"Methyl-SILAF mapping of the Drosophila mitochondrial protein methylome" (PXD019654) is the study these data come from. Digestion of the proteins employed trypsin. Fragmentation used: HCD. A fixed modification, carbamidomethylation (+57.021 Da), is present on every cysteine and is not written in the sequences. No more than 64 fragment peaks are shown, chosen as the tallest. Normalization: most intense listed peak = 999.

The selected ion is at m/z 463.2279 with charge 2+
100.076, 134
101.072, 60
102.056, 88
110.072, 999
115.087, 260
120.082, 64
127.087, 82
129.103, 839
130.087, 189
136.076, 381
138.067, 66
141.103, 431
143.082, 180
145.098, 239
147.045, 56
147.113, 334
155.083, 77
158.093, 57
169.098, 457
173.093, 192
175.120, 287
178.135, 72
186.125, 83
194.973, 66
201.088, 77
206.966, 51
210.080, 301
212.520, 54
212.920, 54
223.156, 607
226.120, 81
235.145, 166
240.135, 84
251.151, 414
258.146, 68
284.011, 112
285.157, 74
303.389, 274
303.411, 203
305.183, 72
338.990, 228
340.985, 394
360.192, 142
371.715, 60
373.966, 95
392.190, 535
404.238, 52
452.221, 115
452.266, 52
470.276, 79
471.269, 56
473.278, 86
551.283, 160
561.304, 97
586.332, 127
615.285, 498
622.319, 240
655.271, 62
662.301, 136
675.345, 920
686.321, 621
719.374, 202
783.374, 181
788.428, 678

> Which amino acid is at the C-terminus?
Residue: lysine (K).

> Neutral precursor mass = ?
M = (m/z − 1.00728) × 2 = 924.441 Da.

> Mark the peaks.
115.087 = a2, 129.103 = y1-H2O, 130.087 = y1-NH3, 136.076 = Imm-Y, 143.082 = b2, 147.113 = y1, 186.125 = y2-H2O, 240.135 = b3, 305.183 = y3, 360.192 = y7-CH4SO++, 392.190 = y7++, 452.221 = y4, 551.283 = y5-CH4SO, 615.285 = y5, 622.319 = y6-CH4SO, 686.321 = y6, 719.374 = y7-CH4SO, 783.374 = y7

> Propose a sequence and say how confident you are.
AAPAYM(ox)TGK
Chance of being right: 0.99
Also possible: n/a

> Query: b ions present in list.
b2 and b3.

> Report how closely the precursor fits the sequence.
Against the calculated m/z of 463.2260, the error is +4.0 ppm.

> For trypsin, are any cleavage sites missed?
No.